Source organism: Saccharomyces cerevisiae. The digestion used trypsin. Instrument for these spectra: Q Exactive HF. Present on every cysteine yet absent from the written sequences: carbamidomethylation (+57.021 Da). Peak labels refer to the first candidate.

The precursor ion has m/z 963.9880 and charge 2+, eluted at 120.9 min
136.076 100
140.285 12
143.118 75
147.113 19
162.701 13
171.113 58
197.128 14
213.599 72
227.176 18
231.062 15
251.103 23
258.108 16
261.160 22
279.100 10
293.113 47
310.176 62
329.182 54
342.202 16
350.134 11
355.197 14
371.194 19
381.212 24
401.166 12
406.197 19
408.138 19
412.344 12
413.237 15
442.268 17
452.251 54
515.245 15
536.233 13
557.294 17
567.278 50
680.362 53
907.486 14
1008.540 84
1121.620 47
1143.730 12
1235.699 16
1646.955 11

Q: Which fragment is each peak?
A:
| m/z | ion |
|---|---|
| 147.113 | y1 |
| 310.176 | y2 |
| 381.212 | y3 |
| 452.251 | y4 |
| 567.278 | y5 |
| 680.362 | y6 |
| 907.486 | y8 |
| 1008.540 | y9 |
| 1121.620 | y10 |
| 171.113 | b2 |
| 401.166 | b4 |
| 143.118 | a2 |
| 227.176 | internal LI |
| 231.062 | internal DD |
| 258.108 | internal DAA |
| 293.113 | internal YE |
| 329.182 | internal ITN |
| 342.202 | internal LID |
| 371.194 | internal IDAA |
| 406.197 | internal YEL |
| 408.138 | internal DYE |
| 413.237 | internal LIDA |
| 442.268 | internal LITN |
| 136.076 | immonium Y |

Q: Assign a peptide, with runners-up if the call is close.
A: GLDDYELITNLIDAAYK
Probability correct: 0.99
Next best: none